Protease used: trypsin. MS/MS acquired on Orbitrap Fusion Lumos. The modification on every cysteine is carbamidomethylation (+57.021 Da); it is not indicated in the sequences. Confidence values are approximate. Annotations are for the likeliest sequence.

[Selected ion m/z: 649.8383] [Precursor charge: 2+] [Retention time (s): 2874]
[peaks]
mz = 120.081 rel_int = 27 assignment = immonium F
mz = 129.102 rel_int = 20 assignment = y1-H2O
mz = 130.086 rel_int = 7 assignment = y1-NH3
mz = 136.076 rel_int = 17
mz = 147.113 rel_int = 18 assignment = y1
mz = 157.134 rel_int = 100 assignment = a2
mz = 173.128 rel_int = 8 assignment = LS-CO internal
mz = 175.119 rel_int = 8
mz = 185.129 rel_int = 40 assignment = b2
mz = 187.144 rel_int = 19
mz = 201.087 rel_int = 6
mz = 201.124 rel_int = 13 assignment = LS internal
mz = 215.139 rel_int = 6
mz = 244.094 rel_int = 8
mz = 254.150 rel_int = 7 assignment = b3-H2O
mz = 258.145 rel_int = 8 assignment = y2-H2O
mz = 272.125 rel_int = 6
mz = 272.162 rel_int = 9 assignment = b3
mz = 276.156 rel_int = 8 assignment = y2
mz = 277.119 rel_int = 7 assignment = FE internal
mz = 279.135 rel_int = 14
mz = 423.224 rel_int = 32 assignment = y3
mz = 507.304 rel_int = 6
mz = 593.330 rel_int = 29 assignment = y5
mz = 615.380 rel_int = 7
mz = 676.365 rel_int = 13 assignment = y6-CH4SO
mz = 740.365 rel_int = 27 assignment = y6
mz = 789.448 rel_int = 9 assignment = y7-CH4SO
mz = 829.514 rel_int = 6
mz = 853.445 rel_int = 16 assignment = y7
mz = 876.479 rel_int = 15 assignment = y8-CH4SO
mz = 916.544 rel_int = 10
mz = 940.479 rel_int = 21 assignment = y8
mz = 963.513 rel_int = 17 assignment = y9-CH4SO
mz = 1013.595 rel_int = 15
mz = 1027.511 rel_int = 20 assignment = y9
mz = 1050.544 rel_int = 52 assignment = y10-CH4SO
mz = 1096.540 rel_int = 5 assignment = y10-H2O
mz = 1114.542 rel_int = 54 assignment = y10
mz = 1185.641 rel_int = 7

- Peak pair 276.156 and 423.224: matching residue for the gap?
  Observed difference: 147.068. Matching residue: phenylalanine (F). Residue mass: 147.068.

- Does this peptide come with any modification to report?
  Yes, it has oxidation on M7.

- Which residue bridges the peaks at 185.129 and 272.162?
  With a residue mass of 87.032, serine (S) matches the gap of 87.033.

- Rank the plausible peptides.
  ALSSSLM[+15.9949]GIFEK
Confidence in the match: 0.99

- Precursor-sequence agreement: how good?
  Expected m/z 649.8367; deviation +2.5 ppm.

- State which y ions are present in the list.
  y1, y2, y3, y5, y6, y7, y8, y9 and y10.